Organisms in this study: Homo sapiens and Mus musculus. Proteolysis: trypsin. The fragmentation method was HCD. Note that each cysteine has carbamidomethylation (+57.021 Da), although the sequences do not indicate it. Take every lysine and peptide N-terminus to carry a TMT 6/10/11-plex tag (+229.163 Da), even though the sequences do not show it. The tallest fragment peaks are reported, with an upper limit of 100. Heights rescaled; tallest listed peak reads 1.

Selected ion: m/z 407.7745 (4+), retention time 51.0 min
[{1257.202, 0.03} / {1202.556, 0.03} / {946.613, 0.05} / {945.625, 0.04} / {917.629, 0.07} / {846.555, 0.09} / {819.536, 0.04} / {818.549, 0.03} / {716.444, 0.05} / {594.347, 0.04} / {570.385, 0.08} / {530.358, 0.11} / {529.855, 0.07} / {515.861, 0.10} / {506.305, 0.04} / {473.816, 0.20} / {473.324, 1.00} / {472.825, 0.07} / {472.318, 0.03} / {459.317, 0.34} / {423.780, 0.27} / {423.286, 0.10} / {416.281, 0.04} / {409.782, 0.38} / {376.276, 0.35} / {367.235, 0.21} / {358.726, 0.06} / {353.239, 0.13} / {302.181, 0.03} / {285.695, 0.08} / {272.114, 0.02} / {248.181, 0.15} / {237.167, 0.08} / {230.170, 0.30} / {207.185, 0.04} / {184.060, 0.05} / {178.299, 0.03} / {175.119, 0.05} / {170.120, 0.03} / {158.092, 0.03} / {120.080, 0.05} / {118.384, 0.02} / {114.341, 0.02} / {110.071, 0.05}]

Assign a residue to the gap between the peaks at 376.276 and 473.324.
The residue matching the gap of 97.048 is proline (P), residue mass 97.053.

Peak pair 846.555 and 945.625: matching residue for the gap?
Measured gap 99.070 versus residue mass 99.068: a match to valine (V).

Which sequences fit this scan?
HRPLIVLPPK (confidence 0.99)

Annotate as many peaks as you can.
110.071 Imm-H, 230.170 tag ion, 237.167 y2++, 285.695 y3++, 302.181 b3-NH3++, 358.726 b4-NH3++, 367.235 b1, 376.276 y1, 423.780 b5++, 473.324 y2, 506.305 b2-NH3, 529.855 b7++, 570.385 y3, 716.444 b4-NH3, 846.555 b5, 917.629 a6, 945.625 b6

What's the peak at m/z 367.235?
m/z 367.235 corresponds to b1, i.e. the first residue (H), charge 1+.

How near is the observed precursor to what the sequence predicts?
With a calculated m/z of 407.7749, the error comes to -0.9 ppm.

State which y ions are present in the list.
y1, y2 and y3.

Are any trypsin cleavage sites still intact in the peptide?
No missed cleavages.